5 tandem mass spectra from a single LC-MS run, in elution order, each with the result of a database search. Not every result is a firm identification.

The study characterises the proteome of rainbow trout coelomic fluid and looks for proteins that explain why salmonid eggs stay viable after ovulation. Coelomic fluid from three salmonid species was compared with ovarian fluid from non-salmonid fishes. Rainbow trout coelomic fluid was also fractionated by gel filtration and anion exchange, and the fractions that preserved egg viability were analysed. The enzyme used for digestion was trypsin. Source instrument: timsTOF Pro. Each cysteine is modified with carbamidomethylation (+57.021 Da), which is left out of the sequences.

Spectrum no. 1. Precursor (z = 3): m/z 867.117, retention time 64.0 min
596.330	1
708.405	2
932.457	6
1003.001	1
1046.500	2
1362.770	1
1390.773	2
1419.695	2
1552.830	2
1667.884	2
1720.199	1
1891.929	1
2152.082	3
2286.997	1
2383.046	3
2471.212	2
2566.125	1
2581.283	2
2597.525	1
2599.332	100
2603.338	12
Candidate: KGYVFIQTDKPIYNPGENVNFR, probability 90%
Molecular formula: C120H179N31O34 | Intensity explained: 83% | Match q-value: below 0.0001
Identified fragments: [(708.41, "b6"), (932.46, "y8"), (1003.00, "y17++"), (1046.50, "y9"), (1362.77, "a12"), (1390.77, "b12"), (1419.70, "y12"), (1667.88, "b14"), (1891.93, "y16"), (2152.08, "y18"), (2471.21, "y21"), (2599.33, "prec")]

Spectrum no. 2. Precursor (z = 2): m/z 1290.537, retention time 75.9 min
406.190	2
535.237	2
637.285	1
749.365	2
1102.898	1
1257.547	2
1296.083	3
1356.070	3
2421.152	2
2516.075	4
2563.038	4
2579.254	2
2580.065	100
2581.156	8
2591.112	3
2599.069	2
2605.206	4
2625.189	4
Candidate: GDMTMQNCQGVM[Oxidation]GYLELTESDGK, probability 25%; alternatively GDMTM[Oxidation]QNCQGVMGYLELTESDGK, probability 20%; alternatively GDM[Oxidation]TMQNCQGVMGYLELTESDGK, probability 15%
Identified fragments, taking the likeliest candidate: [(406.19, "y4"), (535.24, "y5"), (749.37, "y7"), (2580.07, "prec")]

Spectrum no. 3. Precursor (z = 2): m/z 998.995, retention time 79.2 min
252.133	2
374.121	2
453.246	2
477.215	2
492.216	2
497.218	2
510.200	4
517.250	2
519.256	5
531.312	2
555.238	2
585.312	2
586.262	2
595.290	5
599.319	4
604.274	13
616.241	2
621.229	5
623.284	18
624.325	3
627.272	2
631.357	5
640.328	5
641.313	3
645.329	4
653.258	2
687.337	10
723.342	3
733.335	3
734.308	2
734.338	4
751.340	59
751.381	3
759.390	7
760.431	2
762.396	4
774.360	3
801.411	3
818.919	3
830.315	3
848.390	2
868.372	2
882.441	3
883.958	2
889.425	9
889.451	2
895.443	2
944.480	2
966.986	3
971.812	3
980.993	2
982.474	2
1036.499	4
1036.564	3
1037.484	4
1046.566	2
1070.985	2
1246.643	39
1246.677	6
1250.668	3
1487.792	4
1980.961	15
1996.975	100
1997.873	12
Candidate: FSQM[Oxidation]LQPIFEEASNIAR, probability 90%
Molecular formula: C88H137N23O28S | Intensity explained: 61% | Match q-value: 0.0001
Identified fragments: [(510.20, "b4"), (595.29, "a5"), (623.28, "b5"), (631.36, "y6"), (687.34, "int. PIFEEA"), (723.34, "a6"), (733.34, "b6-H2O"), (734.31, "b6-NH3"), (751.34, "b6"), (848.39, "b7"), (889.43, "y8"), (966.99, "prec-CH4SO++"), (1036.50, "y9"), (1246.64, "y11"), (1487.79, "y13"), (1996.98, "prec")]

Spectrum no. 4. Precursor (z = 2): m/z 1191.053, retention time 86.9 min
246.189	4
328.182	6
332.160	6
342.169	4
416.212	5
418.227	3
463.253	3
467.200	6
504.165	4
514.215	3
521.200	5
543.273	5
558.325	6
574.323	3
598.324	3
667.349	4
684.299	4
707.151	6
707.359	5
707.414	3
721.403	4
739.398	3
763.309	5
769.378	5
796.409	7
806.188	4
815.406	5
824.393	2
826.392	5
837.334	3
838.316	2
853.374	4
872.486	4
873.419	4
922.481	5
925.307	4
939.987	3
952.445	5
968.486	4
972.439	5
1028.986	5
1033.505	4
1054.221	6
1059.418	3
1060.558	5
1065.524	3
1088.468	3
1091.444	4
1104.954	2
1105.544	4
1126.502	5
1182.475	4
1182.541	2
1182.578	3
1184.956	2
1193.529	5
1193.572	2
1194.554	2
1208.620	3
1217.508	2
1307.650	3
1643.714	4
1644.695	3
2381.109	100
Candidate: YSVLYIDNPVGTGFSFTDDDR, probability 90%
Molecular formula: C107H153N25O37 | Intensity explained: 10% | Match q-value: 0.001
Identified fragments: [(332.16, "b3-H2O"), (463.25, "b4"), (721.40, "b6-H2O"), (739.40, "b6"), (837.33, "y7-H2O"), (838.32, "y7-NH3"), (968.49, "b8"), (1059.42, "y9"), (1065.52, "b9"), (1182.54, "prec-NH3++"), (1217.51, "y11")]

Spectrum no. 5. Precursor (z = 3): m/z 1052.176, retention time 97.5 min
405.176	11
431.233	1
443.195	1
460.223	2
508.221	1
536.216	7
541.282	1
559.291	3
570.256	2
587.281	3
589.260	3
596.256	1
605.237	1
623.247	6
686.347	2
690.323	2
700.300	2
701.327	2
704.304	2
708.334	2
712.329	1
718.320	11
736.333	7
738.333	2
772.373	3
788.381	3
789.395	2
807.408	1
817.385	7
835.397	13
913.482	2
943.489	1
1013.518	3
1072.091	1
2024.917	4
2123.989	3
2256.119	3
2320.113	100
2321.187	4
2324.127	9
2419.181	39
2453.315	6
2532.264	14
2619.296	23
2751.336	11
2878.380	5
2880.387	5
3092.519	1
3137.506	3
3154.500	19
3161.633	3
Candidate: FEQMSIVPVVYNYWDQAAQIALHM[Oxidation]ER, probability 90%
Molecular formula: C143H212N36O41S2 | Intensity explained: 79% | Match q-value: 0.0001
Identified fragments: [(405.18, "b3"), (431.23, "int. MSIV"), (460.22, "int. QMSI"), (508.22, "a4"), (536.22, "b4"), (605.24, "b5-H2O"), (623.25, "b5"), (708.33, "a6"), (718.32, "b6-H2O"), (736.33, "b6"), (772.37, "y6"), (807.41, "a7"), (817.39, "b7-H2O"), (835.40, "b7"), (1013.52, "y8"), (2024.92, "y16"), (2123.99, "y17"), (2256.12, "y19-CH4SO"), (2320.11, "y19"), (2419.18, "y20"), (2532.26, "y21"), (2619.30, "y22"), (2878.38, "y24"), (3154.50, "prec")]